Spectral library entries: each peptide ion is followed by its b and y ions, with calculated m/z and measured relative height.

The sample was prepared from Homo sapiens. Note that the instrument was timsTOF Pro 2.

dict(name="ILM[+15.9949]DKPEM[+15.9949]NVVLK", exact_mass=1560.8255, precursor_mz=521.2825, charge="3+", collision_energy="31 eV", moz=np.array([227.175,260.197,309.170,359.265,458.334,537.305,572.377,594.818,668.336,719.412,724.878,848.455,945.507,990.463,1188.629]), y=np.array([86,61,69,77,58,73,100,79,29,45,72,54,36,44,26]), ann=["b2","y2","b5²⁺","y3","y4","y9²⁺","y5","y10²⁺","y11²⁺","y6","y12²⁺","y7","y8","b8","y10"])

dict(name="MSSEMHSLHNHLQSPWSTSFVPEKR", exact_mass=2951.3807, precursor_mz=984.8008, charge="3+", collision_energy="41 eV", moz=np.array([529.309,702.811,703.254,775.446,790.286,810.356,831.436,862.478,903.370,1050.558,1619.705]), y=np.array([99,69,43,100,94,70,22,60,52,40,69]), ann=["y4","b12²⁺","b6","y6","b7","b14²⁺","y14²⁺","y7","b8","y9","b14"])

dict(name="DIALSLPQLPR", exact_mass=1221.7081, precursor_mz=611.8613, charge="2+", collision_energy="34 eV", moz=np.array([229.118,300.155,500.271,513.314,610.367,723.451,810.483,923.567,994.604]), y=np.array([37,37,22,35,100,3,23,34,31]), ann=["b2","b3","b5","y4","y5","y6","y7","y8","y9"])

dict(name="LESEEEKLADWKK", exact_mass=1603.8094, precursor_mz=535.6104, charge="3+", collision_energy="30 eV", moz=np.array([231.147,243.134,275.208,444.769,461.287,509.290,573.811,576.314,638.333,647.351,681.849,746.370,760.435,888.530,1017.573,1146.615,1275.658]), y=np.array([29,13,9,25,30,8,23,13,27,14,100,73,19,18,12,13,4]), ann=["y3²⁺","b2","y2","y7²⁺","y3","y8²⁺","y9²⁺","y4","y10²⁺","y5","y11²⁺","y12²⁺","y6","y7","y8","y9","y10"])

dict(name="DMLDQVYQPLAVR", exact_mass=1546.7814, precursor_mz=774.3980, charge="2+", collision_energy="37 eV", moz=np.array([247.075,274.187,345.224,360.159,458.309,475.186,555.361,603.244,683.420,702.313,846.483,865.376,945.552,1073.610,1188.637,1274.609]), y=np.array([33,30,44,40,45,47,76,27,61,26,100,29,44,23,31,13]), ann=["b2","y2","y3","b3","y4","b4","y5","b5","y6","b6","y7","b7","y8","y9","y10","b11"])

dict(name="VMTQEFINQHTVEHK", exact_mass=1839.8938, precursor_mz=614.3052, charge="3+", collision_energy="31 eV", moz=np.array([231.116,284.172,332.164,413.214,496.749,512.283,589.265,613.330,626.825,691.347,750.389,755.376,805.900,847.901,871.420,878.448,992.491,1381.686]), y=np.array([39,38,51,78,68,46,63,74,71,30,17,48,100,48,99,34,12,17]), ann=["b2","y2","b3","y3","y8²⁺","y4","b5","y5","y10²⁺","y11²⁺","y6","y12²⁺","y13²⁺","b14²⁺","y14²⁺","y7","y8","y11"])